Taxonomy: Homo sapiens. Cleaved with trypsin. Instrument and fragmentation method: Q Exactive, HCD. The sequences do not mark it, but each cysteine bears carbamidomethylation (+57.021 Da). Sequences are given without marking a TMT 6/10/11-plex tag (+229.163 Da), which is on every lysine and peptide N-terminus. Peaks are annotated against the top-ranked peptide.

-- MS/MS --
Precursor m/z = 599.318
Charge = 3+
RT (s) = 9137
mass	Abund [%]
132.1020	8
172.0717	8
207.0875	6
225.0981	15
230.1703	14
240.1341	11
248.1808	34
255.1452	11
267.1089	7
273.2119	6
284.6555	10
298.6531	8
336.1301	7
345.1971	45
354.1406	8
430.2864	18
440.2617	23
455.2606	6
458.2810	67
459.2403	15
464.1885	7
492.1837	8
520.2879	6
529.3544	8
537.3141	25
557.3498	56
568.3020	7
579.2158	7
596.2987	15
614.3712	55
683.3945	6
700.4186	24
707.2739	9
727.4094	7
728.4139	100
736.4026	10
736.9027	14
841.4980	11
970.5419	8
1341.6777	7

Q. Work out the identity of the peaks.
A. 132.1020 [y1 +I]; 455.2606 [y4 +HSV]; 345.1971 [b1 +D]; 458.2810 [b2 +L]; 557.3498 [b3 +V]; 614.3712 [b4 +G]; 728.4139 [b5 +N]; 841.4980 [b6 +I]; 970.5419 [b7 +E]; 1341.6777 [b10 +QNE]; 430.2864 [a2]; 529.3544 [a3]; 700.4186 [a5]; 172.0717 [int. GN]; 207.0875 [int. HS-H2O]; 225.0981 [int. HS]; 267.1089 [int. EH]; 336.1301 [int. EHS-H2O]; 354.1406 [int. EHS]; 230.1703 [cleaved tag]

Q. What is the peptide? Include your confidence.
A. DLVGNIEQNEHSVI
Estimated probability: 0.99

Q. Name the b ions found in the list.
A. b1, b2, b3, b4, b5, b6, b7 and b10.